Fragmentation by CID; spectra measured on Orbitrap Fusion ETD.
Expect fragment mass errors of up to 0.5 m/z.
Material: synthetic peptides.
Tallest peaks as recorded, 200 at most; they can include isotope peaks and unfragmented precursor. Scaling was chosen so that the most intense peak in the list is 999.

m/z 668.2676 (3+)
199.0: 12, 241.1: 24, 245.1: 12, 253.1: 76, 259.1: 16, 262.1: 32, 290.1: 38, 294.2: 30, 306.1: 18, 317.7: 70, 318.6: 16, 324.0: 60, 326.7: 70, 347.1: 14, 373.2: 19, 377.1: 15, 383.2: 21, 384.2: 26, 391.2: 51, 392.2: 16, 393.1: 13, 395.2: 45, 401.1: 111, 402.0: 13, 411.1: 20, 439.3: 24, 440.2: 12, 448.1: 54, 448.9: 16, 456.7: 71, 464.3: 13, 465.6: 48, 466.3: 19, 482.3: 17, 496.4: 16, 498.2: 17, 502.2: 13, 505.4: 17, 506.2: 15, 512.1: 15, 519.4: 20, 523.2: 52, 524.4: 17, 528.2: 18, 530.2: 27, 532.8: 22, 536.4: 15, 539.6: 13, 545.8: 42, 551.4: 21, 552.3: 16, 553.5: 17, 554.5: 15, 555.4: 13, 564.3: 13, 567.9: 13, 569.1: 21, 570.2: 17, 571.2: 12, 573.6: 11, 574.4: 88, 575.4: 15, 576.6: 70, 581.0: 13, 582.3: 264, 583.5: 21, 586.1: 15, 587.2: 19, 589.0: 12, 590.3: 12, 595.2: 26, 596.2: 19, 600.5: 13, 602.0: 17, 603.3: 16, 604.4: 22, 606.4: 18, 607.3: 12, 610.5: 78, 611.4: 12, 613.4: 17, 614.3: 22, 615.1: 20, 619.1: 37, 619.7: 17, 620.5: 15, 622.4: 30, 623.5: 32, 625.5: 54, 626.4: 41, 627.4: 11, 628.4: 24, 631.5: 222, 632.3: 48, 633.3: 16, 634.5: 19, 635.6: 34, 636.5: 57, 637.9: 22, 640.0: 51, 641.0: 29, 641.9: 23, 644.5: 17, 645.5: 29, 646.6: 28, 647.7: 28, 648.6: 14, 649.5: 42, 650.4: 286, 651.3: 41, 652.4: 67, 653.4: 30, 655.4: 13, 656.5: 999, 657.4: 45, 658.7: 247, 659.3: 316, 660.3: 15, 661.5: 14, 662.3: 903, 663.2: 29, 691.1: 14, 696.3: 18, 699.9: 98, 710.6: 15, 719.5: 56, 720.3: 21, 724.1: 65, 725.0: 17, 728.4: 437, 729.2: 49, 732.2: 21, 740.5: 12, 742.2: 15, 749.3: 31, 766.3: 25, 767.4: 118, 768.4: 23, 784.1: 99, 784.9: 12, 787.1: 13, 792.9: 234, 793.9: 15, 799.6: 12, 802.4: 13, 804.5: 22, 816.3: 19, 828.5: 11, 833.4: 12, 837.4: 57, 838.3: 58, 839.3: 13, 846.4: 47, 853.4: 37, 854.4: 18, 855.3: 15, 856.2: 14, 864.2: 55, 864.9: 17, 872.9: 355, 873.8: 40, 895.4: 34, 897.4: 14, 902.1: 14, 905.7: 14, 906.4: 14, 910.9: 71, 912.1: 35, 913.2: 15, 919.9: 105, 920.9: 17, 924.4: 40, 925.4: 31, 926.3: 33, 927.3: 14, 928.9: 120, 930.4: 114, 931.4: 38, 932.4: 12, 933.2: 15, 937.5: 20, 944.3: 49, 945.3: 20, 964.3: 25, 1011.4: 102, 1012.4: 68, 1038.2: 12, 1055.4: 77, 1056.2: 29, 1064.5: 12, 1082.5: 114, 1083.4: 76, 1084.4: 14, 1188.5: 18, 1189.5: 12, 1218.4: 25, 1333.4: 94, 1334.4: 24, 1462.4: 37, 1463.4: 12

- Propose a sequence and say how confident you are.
  EEC[Carbamidomethyl]EGHNGC[Carbamidomethyl]YDEKTFK
Conf.: 99%

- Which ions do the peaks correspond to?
  m/z 294.2: y2 +FK
m/z 395.2: y3 +T
m/z 523.2: y4 +K
m/z 652.4: y5 +E
m/z 767.4: y6 +D
m/z 930.4: y7 +Y
m/z 545.8: y8²⁺ +C[Carbamidomethyl]
m/z 574.4: y9²⁺ +G
m/z 631.5: y10²⁺ +N
m/z 699.9: y11²⁺ +H
m/z 728.4: y12²⁺ +G
m/z 792.9: y13²⁺ +E
m/z 872.9: y14²⁺ +C[Carbamidomethyl]
m/z 582.3: y14³⁺
m/z 937.5: y15²⁺ +E
m/z 784.1: y13-H2O²⁺
m/z 241.1: b2-H2O
m/z 401.1: b3-H2O
m/z 530.2: b4-H2O
m/z 838.3: b7-H2O
m/z 1333.4: b11-H2O
m/z 919.9: b15-H2O²⁺
m/z 391.2: a3
m/z 662.3: precursor-H2O³⁺
m/z 402.0: b3-H2O 13C
m/z 524.4: y4 13C
m/z 653.4: y5 13C
m/z 768.4: y6 13C
m/z 839.3: b7-H2O 13C
m/z 931.4: y7 13C
m/z 1334.4: b11-H2O 13C

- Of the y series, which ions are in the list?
  y2, y3, y4, y5, y6, y7, y8, y9, y10, y11, y12, y13, y14 and y15.